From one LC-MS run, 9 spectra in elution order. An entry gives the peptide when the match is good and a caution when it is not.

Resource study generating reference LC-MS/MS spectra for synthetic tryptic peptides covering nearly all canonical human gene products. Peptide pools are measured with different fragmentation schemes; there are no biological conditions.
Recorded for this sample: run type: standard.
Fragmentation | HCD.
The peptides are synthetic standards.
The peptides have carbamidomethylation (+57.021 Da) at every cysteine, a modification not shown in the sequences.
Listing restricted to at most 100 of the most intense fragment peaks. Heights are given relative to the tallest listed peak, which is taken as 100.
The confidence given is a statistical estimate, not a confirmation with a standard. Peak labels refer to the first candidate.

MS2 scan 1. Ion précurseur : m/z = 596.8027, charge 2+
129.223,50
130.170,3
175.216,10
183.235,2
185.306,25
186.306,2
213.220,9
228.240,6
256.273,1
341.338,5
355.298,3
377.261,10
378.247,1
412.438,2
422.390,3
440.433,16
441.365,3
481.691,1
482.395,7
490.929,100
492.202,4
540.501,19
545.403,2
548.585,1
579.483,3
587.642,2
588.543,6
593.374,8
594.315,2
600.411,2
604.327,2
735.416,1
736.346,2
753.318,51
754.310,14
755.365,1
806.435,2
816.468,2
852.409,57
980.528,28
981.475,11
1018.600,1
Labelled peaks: y4+ (492.202)
Best candidate: LVKVCTDSDR (prob. 60%)

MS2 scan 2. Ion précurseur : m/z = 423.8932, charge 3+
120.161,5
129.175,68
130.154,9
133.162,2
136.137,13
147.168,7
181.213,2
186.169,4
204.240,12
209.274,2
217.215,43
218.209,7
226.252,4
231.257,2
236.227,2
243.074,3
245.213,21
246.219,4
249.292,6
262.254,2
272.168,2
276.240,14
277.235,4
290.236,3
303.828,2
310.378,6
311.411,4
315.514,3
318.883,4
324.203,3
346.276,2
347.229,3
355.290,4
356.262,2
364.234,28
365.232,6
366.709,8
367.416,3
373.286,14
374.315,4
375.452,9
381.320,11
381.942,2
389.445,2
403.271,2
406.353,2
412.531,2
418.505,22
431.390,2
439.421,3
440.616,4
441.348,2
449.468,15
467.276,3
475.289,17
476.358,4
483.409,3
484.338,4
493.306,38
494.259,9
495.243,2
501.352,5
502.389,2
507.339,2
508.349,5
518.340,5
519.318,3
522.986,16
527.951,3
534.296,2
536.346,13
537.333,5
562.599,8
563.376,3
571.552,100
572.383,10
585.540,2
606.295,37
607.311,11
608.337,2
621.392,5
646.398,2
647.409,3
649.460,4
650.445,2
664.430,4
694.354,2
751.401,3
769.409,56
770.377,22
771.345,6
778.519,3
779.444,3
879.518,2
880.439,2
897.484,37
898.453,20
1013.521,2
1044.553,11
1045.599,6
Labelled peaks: y5+ (606.295); y7-NH3+ (880.439)
Best candidate: KPFKYIECGK (prob. 60%)

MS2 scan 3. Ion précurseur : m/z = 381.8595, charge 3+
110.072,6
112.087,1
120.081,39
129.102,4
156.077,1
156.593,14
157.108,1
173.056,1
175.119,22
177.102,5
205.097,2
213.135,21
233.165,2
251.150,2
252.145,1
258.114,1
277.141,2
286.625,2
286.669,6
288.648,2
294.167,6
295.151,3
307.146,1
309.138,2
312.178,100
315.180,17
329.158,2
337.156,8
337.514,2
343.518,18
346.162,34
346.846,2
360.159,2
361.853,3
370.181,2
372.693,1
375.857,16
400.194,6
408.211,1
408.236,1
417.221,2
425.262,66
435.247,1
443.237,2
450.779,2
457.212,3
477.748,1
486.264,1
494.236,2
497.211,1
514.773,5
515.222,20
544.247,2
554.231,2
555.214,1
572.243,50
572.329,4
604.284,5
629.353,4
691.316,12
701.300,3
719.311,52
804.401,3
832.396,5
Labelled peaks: y1+ +R (175.119); y2+ +H (312.178); y2++ (156.593); y3+ +I (425.262); y3++ (213.135); y4+ +F (572.329); y4++ (286.669); y5+ +G (629.353); y5++ (315.180); y6++ +D (372.693); y7++ +A (408.211); y8++ +R (486.264); y9++ +G (514.773); y9+++ (343.518); b2+ +DG (173.056); b3+ +R (329.158); b4+ +A (400.194); b5+ +D (515.222); b5++ (258.114); b6+ +G (572.243); b6++ (286.625); b7+ +F (719.311); b7++ (360.159); b8+ +I (832.396); y1-H2O+ (157.108); y2-H2O+ (294.167); y2-NH3+ (295.151); y3-NH3+ (408.236); y8-NH3++ (477.748); b3-H2O++ (156.077); b5-H2O+ (497.211); b6-H2O+ (554.231); b6-NH3+ (555.214); b7-H2O+ (701.300); a6+ (544.247); a7+ (691.316); a8+ (804.401); parent-H2O+++ (375.857); int(GF-CO) (177.102); int(GF) (205.097); int(IH) (251.150); H immonium (110.072); R-NH3 immonium (112.087); F immonium (120.081)
Best candidate: DGRADGFIHR (prob. 99%)
PTMs: none
Error: -1.3 ppm

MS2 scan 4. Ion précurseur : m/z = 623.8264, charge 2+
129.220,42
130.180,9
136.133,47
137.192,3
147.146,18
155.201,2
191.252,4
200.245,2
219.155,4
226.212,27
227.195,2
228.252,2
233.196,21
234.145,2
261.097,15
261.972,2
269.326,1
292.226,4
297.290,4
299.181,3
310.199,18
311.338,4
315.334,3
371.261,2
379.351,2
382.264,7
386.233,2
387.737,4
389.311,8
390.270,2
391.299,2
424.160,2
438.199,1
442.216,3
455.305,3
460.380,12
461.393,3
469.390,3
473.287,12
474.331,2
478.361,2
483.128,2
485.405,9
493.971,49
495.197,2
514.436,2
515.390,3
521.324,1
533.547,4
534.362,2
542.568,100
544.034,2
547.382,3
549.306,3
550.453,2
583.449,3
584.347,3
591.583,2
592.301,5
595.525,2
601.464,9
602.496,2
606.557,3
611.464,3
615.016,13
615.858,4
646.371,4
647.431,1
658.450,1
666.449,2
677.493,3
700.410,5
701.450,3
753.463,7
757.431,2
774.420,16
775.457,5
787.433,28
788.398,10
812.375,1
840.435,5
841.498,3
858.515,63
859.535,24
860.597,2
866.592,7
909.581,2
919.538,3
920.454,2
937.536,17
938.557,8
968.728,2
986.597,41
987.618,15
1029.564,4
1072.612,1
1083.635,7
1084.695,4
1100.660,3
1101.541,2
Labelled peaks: b7+ (774.420); y7-H2O+ (840.435); b8-NH3+ (920.454)
Best candidate: YPKASVQYYK (prob. 60%)

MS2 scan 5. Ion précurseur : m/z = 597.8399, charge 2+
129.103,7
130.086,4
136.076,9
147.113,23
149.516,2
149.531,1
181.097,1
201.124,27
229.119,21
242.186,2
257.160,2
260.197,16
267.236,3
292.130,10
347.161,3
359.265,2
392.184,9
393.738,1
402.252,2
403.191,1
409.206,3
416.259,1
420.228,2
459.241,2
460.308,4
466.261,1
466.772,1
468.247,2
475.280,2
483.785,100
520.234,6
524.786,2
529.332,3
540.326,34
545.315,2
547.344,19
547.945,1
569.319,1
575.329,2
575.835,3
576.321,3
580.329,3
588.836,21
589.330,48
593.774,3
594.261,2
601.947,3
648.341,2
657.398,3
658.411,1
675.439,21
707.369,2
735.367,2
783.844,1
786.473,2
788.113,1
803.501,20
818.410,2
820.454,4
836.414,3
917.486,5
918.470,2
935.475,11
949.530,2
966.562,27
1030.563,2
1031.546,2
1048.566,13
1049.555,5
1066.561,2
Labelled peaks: y1+ +K (147.113); y2+ +L (260.197); y3+ +V (359.265); y4+ +T (460.308); y5+ +S (547.344); y6+ +K (675.439); y7+ +Q (803.501); y7++ (402.252); y8+ +Y (966.562); y8++ (483.785); y9++ +I (540.326); b2+ +DI (229.119); b3+ +Y (392.184); b4+ +Q (520.234); b5+ +K (648.341); b6+ +S (735.367); b7+ +T (836.414); b8+ +V (935.475); b8++ (468.247); b9+ +L (1048.566); b9++ (524.786); y1-H2O+ (129.103); y1-NH3+ (130.086); y2-H2O+ (242.186); y5-H2O+ (529.332); y6-NH3+ (658.411); y7-NH3+ (786.473); y7-NH3++ (393.738); y8-NH3+ (949.530); b7-H2O+ (818.410); b8-H2O+ (917.486); b8-H2O++ (459.241); b9-H2O+ (1030.563); b9-NH3+ (1031.546); a2+ (201.124); a6+ (707.369); parent-H2O++ (588.836); parent-NH3++ (589.330); int(QK) (257.160); int(YQ) (292.130); Y immonium (136.076)
Best candidate: DIYQKSTVLK (prob. 99%)
PTMs: none
Error: -0.3 ppm

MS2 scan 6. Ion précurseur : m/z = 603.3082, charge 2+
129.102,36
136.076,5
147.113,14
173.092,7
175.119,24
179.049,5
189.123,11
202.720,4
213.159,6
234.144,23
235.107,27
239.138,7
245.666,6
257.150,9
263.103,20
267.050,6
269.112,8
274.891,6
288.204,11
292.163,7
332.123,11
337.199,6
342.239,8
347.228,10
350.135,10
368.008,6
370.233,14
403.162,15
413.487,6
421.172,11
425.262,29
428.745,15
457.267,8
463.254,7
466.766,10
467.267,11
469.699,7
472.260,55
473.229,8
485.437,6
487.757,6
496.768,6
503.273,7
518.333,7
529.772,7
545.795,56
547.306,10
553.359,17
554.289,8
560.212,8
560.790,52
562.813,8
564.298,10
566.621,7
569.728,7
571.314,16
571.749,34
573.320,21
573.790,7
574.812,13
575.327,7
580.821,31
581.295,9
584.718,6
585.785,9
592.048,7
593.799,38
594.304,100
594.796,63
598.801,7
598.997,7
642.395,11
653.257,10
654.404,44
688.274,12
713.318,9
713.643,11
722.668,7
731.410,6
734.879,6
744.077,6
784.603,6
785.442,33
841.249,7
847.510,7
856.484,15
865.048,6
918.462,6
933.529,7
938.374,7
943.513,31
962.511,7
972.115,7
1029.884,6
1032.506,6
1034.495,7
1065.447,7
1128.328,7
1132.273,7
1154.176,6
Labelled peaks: y1+ +R (175.119); y2+ +L (288.204); y3+ +H (425.262); y4+ +K (553.359); y5+ +T (654.404); y6+ +M (785.442); y7+ +A (856.484); y7++ (428.745); y8+ +S (943.513); y8++ (472.260); y9++ +F (545.795); b2+ +DF (263.103); b3+ +S (350.135); b4+ +A (421.172); b6+ +MT (653.257); y8-H2O++ (463.254); b3-H2O+ (332.123); b4-H2O+ (403.162); a2+ (235.107); parent-H2O++ (594.304); parent-NH3++ (594.796)
Best candidate: DFSAMTKHLR (prob. 99%)
PTMs: none
Error: -0.4 ppm

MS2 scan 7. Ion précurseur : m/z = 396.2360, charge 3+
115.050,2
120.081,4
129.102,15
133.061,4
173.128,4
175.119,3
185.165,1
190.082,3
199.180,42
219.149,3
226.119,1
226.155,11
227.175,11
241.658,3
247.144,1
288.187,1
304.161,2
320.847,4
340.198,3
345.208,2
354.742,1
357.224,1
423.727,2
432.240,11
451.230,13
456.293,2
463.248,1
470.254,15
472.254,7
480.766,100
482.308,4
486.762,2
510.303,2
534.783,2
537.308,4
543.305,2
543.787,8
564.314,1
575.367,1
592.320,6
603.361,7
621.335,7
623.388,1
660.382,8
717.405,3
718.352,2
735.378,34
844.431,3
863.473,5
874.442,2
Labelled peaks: y1+ +R (175.119); y2+ +E (304.161); y3+ +F (451.230); y3++ (226.119); y4+ +I (564.314); y5+ +G (621.335); y6+ +N (735.378); y7+ +K (863.473); y7++ (432.240); y8++ +P (480.766); y8+++ (320.847); y9++ +L (537.308); b2+ +LL (227.175); b6+ (623.388); y6-NH3+ (718.352); y7-NH3++ (423.727); y8-NH3++ (472.254); a2+ (199.180); int(PK) (226.155); int(PKN) (340.198); int(PKNGI) (510.303); F immonium (120.081)
Best candidate: LLPKNGIFER (prob. 99%)
PTMs: none
Error: -0.7 ppm

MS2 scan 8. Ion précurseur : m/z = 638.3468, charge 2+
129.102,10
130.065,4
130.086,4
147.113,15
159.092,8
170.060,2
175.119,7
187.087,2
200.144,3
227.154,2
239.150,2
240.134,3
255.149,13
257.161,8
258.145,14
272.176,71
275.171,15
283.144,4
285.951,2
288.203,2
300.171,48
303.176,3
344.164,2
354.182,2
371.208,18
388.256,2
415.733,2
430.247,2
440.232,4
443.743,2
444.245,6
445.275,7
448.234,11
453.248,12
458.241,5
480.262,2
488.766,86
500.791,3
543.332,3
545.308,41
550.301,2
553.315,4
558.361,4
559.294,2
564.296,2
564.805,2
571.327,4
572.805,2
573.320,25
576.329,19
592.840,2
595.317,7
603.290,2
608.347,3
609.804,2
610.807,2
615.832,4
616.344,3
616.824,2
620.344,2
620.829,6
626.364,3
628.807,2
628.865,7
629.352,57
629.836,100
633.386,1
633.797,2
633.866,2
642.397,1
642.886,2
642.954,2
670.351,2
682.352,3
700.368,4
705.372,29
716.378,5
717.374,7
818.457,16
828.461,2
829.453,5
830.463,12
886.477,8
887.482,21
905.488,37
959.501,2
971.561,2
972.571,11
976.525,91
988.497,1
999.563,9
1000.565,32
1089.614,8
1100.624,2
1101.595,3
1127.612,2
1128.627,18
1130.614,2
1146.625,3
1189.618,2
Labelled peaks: y1+ +R (175.119); y2+ +L (288.203); y3+ +C (448.234); y4+ +K (576.329); y5+ +E (705.372); y6+ +L (818.457); y7+ +S (905.488); y7++ (453.248); y8+ +A (976.525); y8++ (488.766); y9+ +L (1089.614); y9++ (545.308); b2+ +WL (300.171); b3+ +A (371.208); b4+ +S (458.241); b5+ +L (571.327); b6+ +E (700.368); b7+ +K (828.461); b8+ +C (988.497); y7-H2O+ (887.482); y7-H2O++ (444.245); y8-NH3+ (959.501); b4-H2O+ (440.232); b5-H2O+ (553.315); b6-H2O+ (682.352); a2+ (272.176); a4+ (430.247); a5+ (543.332); parent-NH3++ (629.836); int(EK-H2O) (240.134); int(EK) (258.145); W immonium (159.092)
Best candidate: WLASLEKCLR (prob. 99%)
PTMs: only the fixed ones
Error: -1.2 ppm

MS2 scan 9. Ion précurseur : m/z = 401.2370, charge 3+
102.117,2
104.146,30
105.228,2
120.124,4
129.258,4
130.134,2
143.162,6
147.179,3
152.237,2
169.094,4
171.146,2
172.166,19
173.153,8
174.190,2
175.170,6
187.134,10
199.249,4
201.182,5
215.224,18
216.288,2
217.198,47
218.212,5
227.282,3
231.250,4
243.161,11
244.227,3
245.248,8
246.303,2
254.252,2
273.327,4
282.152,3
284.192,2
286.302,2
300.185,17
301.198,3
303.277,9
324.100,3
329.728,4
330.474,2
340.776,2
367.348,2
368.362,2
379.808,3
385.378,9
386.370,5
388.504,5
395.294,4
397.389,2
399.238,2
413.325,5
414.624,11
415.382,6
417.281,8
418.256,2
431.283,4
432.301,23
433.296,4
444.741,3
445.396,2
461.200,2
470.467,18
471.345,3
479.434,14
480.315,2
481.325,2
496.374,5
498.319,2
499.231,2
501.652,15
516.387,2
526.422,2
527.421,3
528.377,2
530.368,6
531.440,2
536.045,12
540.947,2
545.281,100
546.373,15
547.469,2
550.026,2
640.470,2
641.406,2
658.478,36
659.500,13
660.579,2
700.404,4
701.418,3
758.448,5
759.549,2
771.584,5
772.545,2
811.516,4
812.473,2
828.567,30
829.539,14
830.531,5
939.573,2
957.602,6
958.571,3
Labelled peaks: y5-NH3+ (641.406); y7-NH3+ (811.516); y8-H2O+ (939.573)
Best candidate: MLEGLLLERK (prob. 60%)